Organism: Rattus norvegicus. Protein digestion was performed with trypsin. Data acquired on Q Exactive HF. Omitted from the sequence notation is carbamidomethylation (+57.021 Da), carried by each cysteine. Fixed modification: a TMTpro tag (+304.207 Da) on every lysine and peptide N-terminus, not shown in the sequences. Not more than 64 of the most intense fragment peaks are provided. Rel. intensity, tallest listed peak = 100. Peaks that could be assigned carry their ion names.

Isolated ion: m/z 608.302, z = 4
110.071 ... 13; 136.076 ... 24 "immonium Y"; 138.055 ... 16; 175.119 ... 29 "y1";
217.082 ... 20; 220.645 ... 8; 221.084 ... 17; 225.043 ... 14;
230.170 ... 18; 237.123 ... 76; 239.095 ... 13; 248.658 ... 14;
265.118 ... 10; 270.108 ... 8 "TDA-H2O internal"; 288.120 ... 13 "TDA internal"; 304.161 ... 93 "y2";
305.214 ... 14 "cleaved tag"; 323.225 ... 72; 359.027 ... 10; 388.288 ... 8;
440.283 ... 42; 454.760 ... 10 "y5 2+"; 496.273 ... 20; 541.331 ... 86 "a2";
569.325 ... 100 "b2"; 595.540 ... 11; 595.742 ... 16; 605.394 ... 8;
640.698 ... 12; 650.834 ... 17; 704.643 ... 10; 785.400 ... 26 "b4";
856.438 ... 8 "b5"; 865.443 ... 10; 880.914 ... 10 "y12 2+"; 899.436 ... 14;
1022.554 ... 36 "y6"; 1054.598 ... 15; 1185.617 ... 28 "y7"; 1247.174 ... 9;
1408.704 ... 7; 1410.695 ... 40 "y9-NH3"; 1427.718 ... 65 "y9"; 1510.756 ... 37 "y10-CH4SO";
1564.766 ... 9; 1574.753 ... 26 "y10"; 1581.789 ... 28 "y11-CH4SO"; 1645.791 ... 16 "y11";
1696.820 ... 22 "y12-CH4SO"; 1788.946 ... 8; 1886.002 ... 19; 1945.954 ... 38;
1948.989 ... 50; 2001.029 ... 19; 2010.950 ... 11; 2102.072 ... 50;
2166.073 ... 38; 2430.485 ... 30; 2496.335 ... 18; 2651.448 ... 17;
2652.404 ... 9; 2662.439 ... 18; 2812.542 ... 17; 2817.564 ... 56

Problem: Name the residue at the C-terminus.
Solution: It is arginine (R).

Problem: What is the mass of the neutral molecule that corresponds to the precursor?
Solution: It comes to 2429.179 Da, via (m/z − 1.00728) × 4.

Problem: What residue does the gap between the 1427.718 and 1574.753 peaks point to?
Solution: It works out to 147.035, which fits methionine (M) with oxidation (residue mass 147.035).

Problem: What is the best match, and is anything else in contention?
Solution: TYTDAM(+15.99)QNYNGKDER
Probability correct: 99%

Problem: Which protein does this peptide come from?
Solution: Tetraspanin (Tspan7, A0A9K3Y7X8), residues 123 to 137.